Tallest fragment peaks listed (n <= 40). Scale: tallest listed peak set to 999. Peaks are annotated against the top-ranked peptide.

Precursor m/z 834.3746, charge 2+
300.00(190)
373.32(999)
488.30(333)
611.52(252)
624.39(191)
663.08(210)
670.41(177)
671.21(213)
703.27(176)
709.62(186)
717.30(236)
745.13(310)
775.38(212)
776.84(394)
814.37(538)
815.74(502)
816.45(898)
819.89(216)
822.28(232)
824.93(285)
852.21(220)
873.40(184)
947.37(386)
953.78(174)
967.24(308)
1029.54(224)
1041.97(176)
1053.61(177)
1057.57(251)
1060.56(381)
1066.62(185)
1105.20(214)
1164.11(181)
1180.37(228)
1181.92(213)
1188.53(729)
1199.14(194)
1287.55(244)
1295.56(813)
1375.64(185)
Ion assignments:
  373.32 y3
  488.30 y4
  816.45 y7
  947.37 y8
  1060.56 y9
  1188.53 y10
  1287.55 y11
  852.21 b7
  1180.37 b10
  1295.56 b11
  670.41 y6-H2O
  671.21 y6-NH3
  703.27 b6-H2O
  1375.64 b12-NH3
Leading candidate: VNS(+79.97)VQLMQEADPTR
ID confidence: firm, 99%
Formula: C65H111N20O27PS
Theoretical neutral mass: 1666.7386 Da
Explained intensity: 48%
Backbone bonds with an ion: 7 of 13
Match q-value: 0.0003
Neutral mass: 1666.735 Da

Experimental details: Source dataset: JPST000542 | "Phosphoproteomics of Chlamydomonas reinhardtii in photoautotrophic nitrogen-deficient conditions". Experimental condition: organism: Chlamydomonas reinhardtii; material: cells; genotype: tar1-1 mutant; medium: photoautotrophic, nitrogen-deficient, air with 5% CO2. Digested with trypsin. Recorded on LTQ Orbitrap. Low-resolution MS/MS; allow 0.5 m/z on fragment masses.